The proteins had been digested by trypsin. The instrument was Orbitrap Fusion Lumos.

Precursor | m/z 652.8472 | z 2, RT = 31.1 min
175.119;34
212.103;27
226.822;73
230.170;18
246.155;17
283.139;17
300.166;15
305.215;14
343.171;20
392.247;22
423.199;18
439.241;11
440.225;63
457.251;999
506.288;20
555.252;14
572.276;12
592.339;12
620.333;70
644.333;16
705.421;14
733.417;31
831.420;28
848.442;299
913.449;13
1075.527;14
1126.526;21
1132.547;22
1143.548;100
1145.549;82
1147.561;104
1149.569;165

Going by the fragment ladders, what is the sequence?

Precursor: m/z 652.8472; charge: 2+; neutral mass: 1303.680 Da.

y ladder as read from the C-terminus, with water plus a proton (19.018) as the base:
y1 175.119: +156.101 = R
y2 246.155: +71.036 = A
y4 457.251: +211.096 = a gap, perhaps N + P
y5 572.276: +115.025 = D
y 913.449: +341.173 = a gap of unknown composition
From: last y ion; to: whole peptide (MH+); difference: 391.24 = S with the terminal +304.21

Stepping through the b ions from the N-terminus, beginning from a proton (1.007):
b1 392.247: +391.240 = S with the terminal +304.21
b2 506.288: +114.041 = N
b3 620.333: +114.045 = N
b4 733.417: +113.084 = L/I
b5 848.442: +115.025 = D

Together the steps give (tmtpro)-SNNLD[gap 211.096]AR, with each open stretch written as its mass. Each L may be isoleucine.

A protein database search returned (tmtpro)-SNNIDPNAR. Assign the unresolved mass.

211.096 Da is PN, whose residues add up to 211.096.
Calculated mass 1303.681 Da; observed 1303.680 Da.

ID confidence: 0.99
Marked peaks:
* 175.119 = y1
* 212.103 = int. PN
* 246.155 = y2
* 283.139 = int. PNA
* 305.215 = tag ion
* 343.171 = y3-NH3
* 392.247 = b1
* 439.241 = y4-H2O
* 440.225 = y4-NH3
* 457.251 = y4
* 506.288 = b2
* 555.252 = y5-NH3
* 572.276 = y5
* 592.339 = a3
* 620.333 = b3
* 644.333 = p-NH3^2
* 705.421 = a4
* 733.417 = b4
* 831.420 = b5-NH3
* 848.442 = b5
* 913.449 = y8